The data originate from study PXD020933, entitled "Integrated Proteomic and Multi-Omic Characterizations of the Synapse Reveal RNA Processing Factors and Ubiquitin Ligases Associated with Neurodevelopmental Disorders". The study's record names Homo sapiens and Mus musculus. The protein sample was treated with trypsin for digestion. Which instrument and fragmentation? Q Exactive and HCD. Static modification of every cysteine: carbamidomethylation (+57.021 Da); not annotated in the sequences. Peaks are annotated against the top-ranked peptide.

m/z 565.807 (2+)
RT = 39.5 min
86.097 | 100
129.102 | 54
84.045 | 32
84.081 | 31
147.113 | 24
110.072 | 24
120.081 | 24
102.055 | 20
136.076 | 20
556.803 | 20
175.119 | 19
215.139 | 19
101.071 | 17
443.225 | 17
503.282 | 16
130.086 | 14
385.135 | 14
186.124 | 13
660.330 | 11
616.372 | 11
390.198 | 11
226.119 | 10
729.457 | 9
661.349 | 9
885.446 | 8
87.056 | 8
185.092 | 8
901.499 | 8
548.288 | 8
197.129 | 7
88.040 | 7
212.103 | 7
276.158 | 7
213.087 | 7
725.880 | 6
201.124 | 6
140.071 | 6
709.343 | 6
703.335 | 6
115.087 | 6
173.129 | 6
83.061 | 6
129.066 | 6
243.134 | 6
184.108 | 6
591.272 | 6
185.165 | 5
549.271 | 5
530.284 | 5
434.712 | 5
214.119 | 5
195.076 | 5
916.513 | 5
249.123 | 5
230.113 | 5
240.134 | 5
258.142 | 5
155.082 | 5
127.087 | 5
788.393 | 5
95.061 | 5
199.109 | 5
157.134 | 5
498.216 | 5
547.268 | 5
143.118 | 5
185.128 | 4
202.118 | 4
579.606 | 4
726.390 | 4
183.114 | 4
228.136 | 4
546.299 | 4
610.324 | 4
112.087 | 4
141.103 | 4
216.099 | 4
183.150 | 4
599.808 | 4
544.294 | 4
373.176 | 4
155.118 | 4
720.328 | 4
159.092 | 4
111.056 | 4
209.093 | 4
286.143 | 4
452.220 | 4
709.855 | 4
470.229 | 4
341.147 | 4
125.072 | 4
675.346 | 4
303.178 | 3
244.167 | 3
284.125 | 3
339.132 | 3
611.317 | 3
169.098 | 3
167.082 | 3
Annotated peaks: y1 147.11 | y2 276.16 | y3 390.20 | y4 503.28 | y5 616.37 | y6 729.46 | y8 901.50 | b2 230.11 | y1-H2O 129.10 | y1-NH3 130.09 | y2-H2O 258.14 | y3-NH3 373.18 | b2-H2O 212.10 | b2-NH3 213.09 | b4-NH3 385.14 | b5-NH3 498.22 | b6-H2O 610.32 | a1 101.07 | a2 202.12 | precursor-H2O 2+ 556.80 | int(GDL) 286.14 | E-H2O immonium 84.05 | K-NH3 immonium 84.08 | L/I immonium 86.10 | N immonium 87.06 | D immonium 88.04 | E immonium 102.06
Candidate sequences:
  QTGDLLLNEK - 85%
  QTGDLLINEK - 10%
Leucine and isoleucine cannot be told apart here.
PTMs: none; Chemical formula: C48H83N13O18; Matched intensity: 49%; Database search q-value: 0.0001